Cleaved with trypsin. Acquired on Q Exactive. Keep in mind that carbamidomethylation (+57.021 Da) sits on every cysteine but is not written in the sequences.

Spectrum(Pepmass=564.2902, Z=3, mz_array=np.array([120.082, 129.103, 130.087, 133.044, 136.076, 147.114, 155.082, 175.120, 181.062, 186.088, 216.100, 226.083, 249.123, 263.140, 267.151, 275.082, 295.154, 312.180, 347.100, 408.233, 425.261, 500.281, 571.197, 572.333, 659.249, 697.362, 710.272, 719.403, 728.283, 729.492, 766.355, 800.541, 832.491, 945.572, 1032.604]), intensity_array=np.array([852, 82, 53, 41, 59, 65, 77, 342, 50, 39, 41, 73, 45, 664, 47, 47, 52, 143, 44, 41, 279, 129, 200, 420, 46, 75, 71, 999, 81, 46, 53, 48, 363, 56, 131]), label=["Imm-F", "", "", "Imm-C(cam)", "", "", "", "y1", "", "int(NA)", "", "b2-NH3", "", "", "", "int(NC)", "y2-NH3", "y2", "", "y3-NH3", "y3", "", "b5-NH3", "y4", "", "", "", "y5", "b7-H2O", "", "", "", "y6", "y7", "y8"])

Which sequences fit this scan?
* QNCNAASLLFFLHR (99%)

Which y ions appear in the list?
y1, y2, y3, y4, y5, y6, y7 and y8.